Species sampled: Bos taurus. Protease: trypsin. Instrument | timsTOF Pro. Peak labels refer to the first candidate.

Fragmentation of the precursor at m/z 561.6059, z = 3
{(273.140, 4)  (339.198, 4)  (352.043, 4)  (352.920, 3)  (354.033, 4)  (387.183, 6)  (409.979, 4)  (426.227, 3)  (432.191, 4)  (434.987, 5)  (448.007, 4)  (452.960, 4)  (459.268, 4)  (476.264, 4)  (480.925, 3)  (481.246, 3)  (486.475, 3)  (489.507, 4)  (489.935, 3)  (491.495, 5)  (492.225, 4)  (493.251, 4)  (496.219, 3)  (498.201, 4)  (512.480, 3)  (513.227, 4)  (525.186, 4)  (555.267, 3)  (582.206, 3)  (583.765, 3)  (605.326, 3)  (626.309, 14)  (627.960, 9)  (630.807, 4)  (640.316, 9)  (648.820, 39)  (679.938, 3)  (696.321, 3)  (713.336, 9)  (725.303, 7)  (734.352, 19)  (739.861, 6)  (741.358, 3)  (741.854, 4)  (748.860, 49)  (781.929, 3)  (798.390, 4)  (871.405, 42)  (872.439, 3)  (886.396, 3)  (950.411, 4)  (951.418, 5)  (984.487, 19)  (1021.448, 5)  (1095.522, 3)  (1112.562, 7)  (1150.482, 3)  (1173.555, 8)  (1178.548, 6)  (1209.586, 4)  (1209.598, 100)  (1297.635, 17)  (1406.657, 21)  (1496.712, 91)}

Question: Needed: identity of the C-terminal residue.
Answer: Lysine, K.

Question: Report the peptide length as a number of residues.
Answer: It has 15 residues.

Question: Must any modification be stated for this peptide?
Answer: No reportable modification.

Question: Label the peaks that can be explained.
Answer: 339.198 [int. PQL] | 387.183 [b4] | 426.227 [int. SPQL] | 476.264 [y4] | 525.186 [int. HEEE] | 640.316 [y11-NH3^2] | 648.820 [y11^2] | 713.336 [y12^2] | 734.352 [y6] | 739.861 [y13-H2O^2] | 748.860 [y13^2] | 798.390 [y14^2] | 871.405 [y7] | 984.487 [y8] | 1095.522 [y9-NH3] | 1112.562 [y9] | 1209.598 [y10] | 1496.712 [y13]

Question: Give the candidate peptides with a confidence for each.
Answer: SVAESPQLHEEESLK
Confidence: 0.99
Also possible: n/a

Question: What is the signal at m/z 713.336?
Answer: The signal at m/z 713.336 is annotated y12^2: the last 12 residues (ESPQLHEEESLK), charge 2+.

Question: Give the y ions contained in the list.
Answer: y4, y6, y7, y8, y9, y10, y11, y12, y13 and y14.